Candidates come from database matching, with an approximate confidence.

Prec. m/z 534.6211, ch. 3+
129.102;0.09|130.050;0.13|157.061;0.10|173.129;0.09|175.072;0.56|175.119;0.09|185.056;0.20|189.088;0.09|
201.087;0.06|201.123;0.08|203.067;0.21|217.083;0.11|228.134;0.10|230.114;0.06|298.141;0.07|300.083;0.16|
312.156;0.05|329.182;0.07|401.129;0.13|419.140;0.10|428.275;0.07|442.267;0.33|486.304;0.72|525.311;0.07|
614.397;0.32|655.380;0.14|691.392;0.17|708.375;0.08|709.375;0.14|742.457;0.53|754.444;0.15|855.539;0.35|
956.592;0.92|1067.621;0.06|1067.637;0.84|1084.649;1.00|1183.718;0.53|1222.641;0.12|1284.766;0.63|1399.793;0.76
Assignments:
TV-CO internal 173.129
a2 175.072
y1 175.119
b2-H2O 185.056
DT-CO internal 189.088
TV internal 201.123
b2 203.067
DT internal 217.083
VQ internal 228.134
QT internal 230.114
b3-H2O 300.083
TVQ internal 329.182
b4-H2O 401.129
b4 419.140
y7(2+) 428.275
VQTL internal 442.267
y4 486.304
y5 614.397
y12-H2O(2+) 691.392
y6 742.457
y7 855.539
y8 956.592
y9-NH3 1067.621
y9 1084.649
y10 1183.718
y11 1284.766
y12 1399.793
Possible sequences: {"DSDTVQTLQKPTIR": "secure"}
Chemical formula: C67H116N20O25
Cleavages seen: 10 of 13
Observed mass: 1600.841 Da
Order not shown by the fragments: D1-S2, P11-I13

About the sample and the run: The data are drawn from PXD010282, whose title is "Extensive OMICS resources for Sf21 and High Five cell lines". The study covers Spodoptera frugiperda and Trichoplusia ni. Digest: trypsin. Charge deconvolution was applied to those fragments whose charge was readable.